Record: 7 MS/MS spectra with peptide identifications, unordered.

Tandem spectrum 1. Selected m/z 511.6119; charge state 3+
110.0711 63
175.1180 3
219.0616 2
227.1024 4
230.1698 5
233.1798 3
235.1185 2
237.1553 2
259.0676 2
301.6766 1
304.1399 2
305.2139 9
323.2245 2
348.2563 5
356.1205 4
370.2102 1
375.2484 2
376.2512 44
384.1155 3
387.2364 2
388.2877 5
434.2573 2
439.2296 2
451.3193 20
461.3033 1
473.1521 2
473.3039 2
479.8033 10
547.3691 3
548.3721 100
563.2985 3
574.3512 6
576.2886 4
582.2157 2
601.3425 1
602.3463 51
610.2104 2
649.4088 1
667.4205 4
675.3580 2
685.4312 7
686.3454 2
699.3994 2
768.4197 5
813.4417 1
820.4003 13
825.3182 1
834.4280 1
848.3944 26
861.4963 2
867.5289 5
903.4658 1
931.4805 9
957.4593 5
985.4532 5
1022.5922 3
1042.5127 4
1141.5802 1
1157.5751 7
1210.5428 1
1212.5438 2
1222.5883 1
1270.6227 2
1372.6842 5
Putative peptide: [+304.2071]-APEPC[+45.9877]HPK[+304.2071], 90%
Annotated peaks: 110.0711 [imm H], 227.1024 [internal PE], 235.1185 [internal HP], 305.2139 [cleaved tag], 348.2563 [a1], 376.2512 [b1], 384.1155 [internal PC[+45.9877]H], 451.3193 [y1], 473.1521 [internal PEPC[+45.9877]], 473.3039 [b2], 548.3721 [y2], 574.3512 [a3], 602.3463 [b3], 610.2104 [internal PEPC[+45.9877]H], 667.4205 [y3-H2O], 685.4312 [y3], 699.3994 [b4], 820.4003 [a5], 834.4280 [y4], 848.3944 [b5], 931.4805 [y5], 957.4593 [a6], 985.4532 [b6], 1042.5127 [y6-H2O], 1157.5751 [y7]

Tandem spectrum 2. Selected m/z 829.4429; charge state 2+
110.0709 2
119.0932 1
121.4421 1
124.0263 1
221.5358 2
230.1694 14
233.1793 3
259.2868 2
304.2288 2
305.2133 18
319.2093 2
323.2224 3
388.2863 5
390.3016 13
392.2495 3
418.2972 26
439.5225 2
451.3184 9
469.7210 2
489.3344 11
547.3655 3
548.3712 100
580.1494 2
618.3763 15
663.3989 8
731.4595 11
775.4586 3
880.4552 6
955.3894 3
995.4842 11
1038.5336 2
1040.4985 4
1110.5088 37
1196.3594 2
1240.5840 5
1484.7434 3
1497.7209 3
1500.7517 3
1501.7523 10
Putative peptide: [+304.2071]-IAELC[+45.9877]DDPK[+304.2071], 90%
Annotated peaks: 305.2133 [cleaved tag], 390.3016 [a1], 418.2972 [b1], 451.3184 [y1], 489.3344 [b2], 548.3712 [y2], 618.3763 [b3], 663.3989 [y3], 731.4595 [b4], 880.4552 [b5], 995.4842 [b6], 1040.4985 [y6], 1110.5088 [b7], 1240.5840 [y8]

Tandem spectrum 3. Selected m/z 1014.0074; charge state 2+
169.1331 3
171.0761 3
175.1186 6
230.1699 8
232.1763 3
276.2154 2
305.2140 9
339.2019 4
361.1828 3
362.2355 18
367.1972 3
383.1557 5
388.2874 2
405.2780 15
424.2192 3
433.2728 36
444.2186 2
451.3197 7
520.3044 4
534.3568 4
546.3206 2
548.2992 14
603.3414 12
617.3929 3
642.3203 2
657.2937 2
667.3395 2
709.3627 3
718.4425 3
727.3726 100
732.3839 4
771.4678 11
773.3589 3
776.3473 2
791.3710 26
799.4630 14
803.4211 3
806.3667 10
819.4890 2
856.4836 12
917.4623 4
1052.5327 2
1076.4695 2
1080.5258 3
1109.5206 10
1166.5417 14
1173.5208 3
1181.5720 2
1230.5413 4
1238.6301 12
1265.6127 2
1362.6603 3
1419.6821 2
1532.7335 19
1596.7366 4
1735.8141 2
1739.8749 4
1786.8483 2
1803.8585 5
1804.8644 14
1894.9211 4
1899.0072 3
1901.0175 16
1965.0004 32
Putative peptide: (+304.21)-ENPSANYTTM(+15.99)M(+15.99)K(+304.21), 90%
Mods: a TMTpro tag on the N-terminus, oxidation on M10, oxidation on M11 and a TMTpro tag on K12 | Chemical formula: C73[13C]14H141N17[15N]4O29S2 | Calculated monoisotopic mass: 2025.9997 Da | Bonds covered: 7 of 11 | Order not shown by the fragments: E1-N2, P3-S4, T9-M11
Annotated peaks: 305.2140 [cleaved tag], 451.3197 [y1], 520.3044 [a2], 534.3568 [y2-CH4SO], 548.2992 [b2], 732.3839 [b4], 803.4211 [b5], 917.4623 [b6], 1052.5327 [a7], 1080.5258 [b7], 1181.5720 [b8]

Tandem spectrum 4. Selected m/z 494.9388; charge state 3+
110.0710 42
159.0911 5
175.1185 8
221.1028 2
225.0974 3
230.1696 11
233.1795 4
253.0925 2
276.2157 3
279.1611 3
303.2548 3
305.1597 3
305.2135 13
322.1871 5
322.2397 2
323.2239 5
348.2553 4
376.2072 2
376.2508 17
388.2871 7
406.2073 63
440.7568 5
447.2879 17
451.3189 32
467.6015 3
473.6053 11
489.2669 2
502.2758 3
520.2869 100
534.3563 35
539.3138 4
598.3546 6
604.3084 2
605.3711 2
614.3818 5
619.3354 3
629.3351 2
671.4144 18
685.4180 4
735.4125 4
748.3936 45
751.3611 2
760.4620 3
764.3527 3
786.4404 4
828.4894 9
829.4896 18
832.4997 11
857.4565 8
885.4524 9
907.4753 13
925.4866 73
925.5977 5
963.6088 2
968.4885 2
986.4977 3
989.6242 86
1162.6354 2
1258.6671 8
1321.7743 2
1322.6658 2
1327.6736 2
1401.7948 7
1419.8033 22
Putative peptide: (+304.21)-AAWDHM(+15.99)K(+304.21), 98%
Mods: a TMTpro tag on the N-terminus, oxidation on M6 and a TMTpro tag on K7 | Chemical formula: C54[13C]14H105N13[15N]4O17S | Calculated monoisotopic mass: 1481.7946 Da | Bonds covered: 5 of 6 | Order not shown by the fragments: W3-D4
Annotated peaks: 110.0710 [imm H], 159.0911 [imm W], 305.2135 [cleaved tag], 348.2553 [a1], 376.2508 [b1], 447.2879 [b2], 451.3189 [y1], 473.6053 [prec-CH4SO+++], 489.2669 [prec-NH3+++], 534.3563 [y2-CH4SO], 598.3546 [y2], 605.3711 [a3], 671.4144 [y3-CH4SO], 735.4125 [y3], 748.3936 [b4], 786.4404 [y4-CH4SO], 857.4565 [a5], 885.4524 [b5], 968.4885 [b6-CH4SO]

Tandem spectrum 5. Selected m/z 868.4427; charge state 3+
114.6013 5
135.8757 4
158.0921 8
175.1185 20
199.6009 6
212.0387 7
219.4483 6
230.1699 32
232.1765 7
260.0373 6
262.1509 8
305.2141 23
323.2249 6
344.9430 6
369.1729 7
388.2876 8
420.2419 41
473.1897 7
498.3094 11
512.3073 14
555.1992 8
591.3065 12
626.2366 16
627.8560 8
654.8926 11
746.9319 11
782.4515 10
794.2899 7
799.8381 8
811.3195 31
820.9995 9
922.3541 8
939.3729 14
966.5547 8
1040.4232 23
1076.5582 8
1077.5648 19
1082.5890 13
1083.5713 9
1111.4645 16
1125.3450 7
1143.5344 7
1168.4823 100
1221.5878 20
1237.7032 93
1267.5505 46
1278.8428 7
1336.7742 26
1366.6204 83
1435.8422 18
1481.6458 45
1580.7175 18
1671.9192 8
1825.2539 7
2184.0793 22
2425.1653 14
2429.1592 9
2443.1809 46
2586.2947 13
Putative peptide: [+304.2071]-DGNK[+304.2071]VDVVGATQGQAGSC[+45.9877]SR, 90%
Annotated peaks: 158.0921 [y1-NH3], 175.1185 [y1], 262.1509 [y2], 305.2141 [cleaved tag], 420.2419 [b1], 512.3073 [b4++], 555.1992 [y5], 591.3065 [b3], 626.2366 [y6], 746.9319 [b9++], 782.4515 [b10++], 794.2899 [y8-NH3], 811.3195 [y8], 922.3541 [y9-NH3], 939.3729 [y9], 1040.4232 [y10], 1111.4645 [y11], 1168.4823 [y12], 1237.7032 [b6], 1267.5505 [y13], 1336.7742 [b7], 1366.6204 [y14], 1435.8422 [b8], 1481.6458 [y15], 1580.7175 [y16], 2184.0793 [y19]

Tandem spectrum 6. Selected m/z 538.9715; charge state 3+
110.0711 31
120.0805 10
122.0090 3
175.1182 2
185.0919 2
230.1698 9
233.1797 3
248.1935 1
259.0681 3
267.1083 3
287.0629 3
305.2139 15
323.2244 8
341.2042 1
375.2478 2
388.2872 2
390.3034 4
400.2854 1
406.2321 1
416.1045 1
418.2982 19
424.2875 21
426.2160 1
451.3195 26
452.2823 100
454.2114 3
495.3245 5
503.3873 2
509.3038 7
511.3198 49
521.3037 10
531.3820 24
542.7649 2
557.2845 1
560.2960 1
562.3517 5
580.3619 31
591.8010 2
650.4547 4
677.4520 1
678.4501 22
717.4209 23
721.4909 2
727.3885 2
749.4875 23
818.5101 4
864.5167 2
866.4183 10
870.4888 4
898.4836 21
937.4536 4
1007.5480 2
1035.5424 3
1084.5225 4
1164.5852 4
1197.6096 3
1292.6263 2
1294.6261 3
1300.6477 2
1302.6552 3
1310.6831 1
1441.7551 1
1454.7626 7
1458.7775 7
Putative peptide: [+304.2071]-LIFAC[+45.9877]HEK[+304.2071], 90%
Annotated peaks: 110.0711 [imm H], 120.0805 [imm F], 259.0681 [internal C[+45.9877]H-CO], 267.1083 [internal HE], 287.0629 [internal C[+45.9877]H], 305.2139 [cleaved tag], 390.3034 [a1], 416.1045 [internal C[+45.9877]HE], 418.2982 [b1], 451.3195 [y1], 503.3873 [a2], 531.3820 [b2], 542.7649 [y6++], 562.3517 [y2-H2O], 580.3619 [y2], 650.4547 [a3], 678.4501 [b3], 717.4209 [y3], 721.4909 [a4], 749.4875 [b4], 866.4183 [y4], 870.4888 [a5], 898.4836 [b5], 937.4536 [y5], 1007.5480 [a6], 1035.5424 [b6], 1084.5225 [y6], 1164.5852 [b7], 1197.6096 [y7]

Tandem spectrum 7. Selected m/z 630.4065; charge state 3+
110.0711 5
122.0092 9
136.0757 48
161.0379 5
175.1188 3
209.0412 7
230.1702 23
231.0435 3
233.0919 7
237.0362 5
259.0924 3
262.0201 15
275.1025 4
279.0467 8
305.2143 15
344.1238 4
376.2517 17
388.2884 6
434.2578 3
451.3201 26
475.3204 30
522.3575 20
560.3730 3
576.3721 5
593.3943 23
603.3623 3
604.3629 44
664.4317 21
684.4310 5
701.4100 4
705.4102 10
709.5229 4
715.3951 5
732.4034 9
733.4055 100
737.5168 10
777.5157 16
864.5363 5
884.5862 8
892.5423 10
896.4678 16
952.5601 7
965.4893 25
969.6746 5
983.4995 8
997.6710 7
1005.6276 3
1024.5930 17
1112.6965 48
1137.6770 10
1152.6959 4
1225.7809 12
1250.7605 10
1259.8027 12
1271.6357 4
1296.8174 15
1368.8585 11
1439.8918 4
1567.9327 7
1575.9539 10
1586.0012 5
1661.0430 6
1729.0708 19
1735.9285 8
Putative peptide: (+304.21)-K(+304.21)FIDIAAAK(+304.21), 99%
Mods: a TMTpro tag on the N-terminus, a TMTpro tag on K1 and a TMTpro tag on K9 | Chemical formula: C70[13C]21H152N14[15N]6O21 | Calculated monoisotopic mass: 1888.1968 Da | Bonds covered: 8 of 8 | Order not shown by the fragments: none
Annotated peaks: 305.2143 [cleaved tag], 451.3201 [y1], 522.3575 [y2], 576.3721 [y3-NH3], 593.3943 [y3], 664.4317 [y4], 684.4310 [b7++], 709.5229 [a1], 737.5168 [b1], 777.5157 [y5], 884.5862 [b2], 892.5423 [y6], 969.6746 [a3], 997.6710 [b3], 1005.6276 [y7], 1112.6965 [b4], 1152.6959 [y8], 1225.7809 [b5], 1296.8174 [b6]

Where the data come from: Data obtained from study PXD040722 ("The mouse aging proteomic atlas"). The sample under study is from Mus musculus. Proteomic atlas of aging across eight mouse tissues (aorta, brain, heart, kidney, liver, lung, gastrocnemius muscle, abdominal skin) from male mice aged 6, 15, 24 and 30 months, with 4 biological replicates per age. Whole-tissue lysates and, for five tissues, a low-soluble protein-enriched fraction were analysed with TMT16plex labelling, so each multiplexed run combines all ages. Protein digestion was performed with trypsin. Instrument for these spectra: Orbitrap Fusion Lumos.